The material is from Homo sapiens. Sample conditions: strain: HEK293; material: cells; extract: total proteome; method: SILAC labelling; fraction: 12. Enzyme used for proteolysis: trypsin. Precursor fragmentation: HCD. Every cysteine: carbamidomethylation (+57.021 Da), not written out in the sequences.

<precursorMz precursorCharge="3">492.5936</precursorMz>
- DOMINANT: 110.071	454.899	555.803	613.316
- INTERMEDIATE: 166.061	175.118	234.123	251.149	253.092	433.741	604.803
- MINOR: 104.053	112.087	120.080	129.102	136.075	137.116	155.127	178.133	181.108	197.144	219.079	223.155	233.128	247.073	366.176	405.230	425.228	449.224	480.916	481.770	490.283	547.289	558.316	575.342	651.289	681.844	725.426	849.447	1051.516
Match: LHDMLGPHMLRR
How sure: almost certain, 99%
Other possibilities: n/a
Mods: none; Calculated mass: 1474.7649 Da; Matched intensity: 79%; From protein: Chromodomain-helicase-DNA-binding protein 4 (CHD4, Q14839); Measured neutral mass: 1474.759 Da
Annotation: 104.05 (imm(M)); 110.07 (imm(H)); 112.09 (imm(R-NH3)); 175.12 (y1); 219.08 (internal-DM-CO); 223.16 (a2); 247.07 (internal-DM); 251.15 (b2); 253.09 (internal-HD); 366.18 (b3); 405.23 (y6^2); 425.23 (y7-NH3^2); 433.74 (y7^2); 454.90 (y11^3); 481.77 (y8-NH3^2); 490.28 (y8^2); 547.29 (y9-NH3^2); 555.80 (y9^2); 558.32 (y4-NH3); 575.34 (y4); 604.80 (y10-NH3^2); 613.32 (y10^2); 681.84 (y11^2); 849.45 (y7-NH3)